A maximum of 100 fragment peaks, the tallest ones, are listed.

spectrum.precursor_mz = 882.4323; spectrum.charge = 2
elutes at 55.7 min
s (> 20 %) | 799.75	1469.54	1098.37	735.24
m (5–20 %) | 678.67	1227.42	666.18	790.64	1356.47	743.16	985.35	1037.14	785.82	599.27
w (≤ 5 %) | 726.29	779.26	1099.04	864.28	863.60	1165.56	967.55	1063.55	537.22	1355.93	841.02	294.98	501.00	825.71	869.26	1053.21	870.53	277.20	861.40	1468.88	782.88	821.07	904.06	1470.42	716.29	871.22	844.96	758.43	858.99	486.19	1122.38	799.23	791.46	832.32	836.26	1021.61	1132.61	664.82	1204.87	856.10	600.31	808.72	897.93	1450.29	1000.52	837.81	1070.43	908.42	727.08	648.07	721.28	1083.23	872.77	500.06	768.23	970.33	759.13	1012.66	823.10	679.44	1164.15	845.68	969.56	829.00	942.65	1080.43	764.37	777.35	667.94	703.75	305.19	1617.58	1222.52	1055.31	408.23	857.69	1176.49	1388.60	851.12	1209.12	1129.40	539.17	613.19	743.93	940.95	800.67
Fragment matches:
y(2) 294.98
y(4) 537.22
y(5) 666.18
y(6) 779.26
y(9) 1165.56
b(5) 599.27
b(8) 985.35
b(9) 1098.37
b(10) 1227.42
b(11) 1356.47
b(11)++ 678.67
b(12) 1469.54
b(12)++ 735.24
b(13)++ 799.75
b(8)-H2O 967.55
b(13)-H2O++ 790.64
b(5) isotope 600.31
b(12) isotope 1470.42
Putative peptide: DLEQLKEEIEELEF
Reliability: 99%
Formula: C78H122N16O30
Calculated mass: 1762.8513 Da
Matched intensity: 65%
Protein: Phosphoserine phosphatase (VNG_0394C, Q9HS58)
Protein positions: 118-131
Neutral mass: 1762.850 Da

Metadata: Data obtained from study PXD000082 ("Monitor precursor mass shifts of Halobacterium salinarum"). Organisms in this study: Halobacterium salinarum and Homo sapiens. The study monitors systematic precursor mass shifts in high-resolution LC-MS/MS proteomics data, using tryptic digests of Halobacterium salinarum NRC-1 lysates, including a gas vesicle-depleted lysate, and human lung adenocarcinoma cell line lysates. This run is a gas vesicle-depleted lysate of H. salinarum NRC-1. Recorded for this sample: strain: NRC-1; material: gas vesicle-depleted cell lysate; medium: complex Halobacterium medium with trace metals (CM+). Enzyme used for proteolysis: trypsin. Precursors were fragmented using CID; instrument: LTQ Orbitrap. Fragment masses are of low resolution, good to about 0.5 m/z.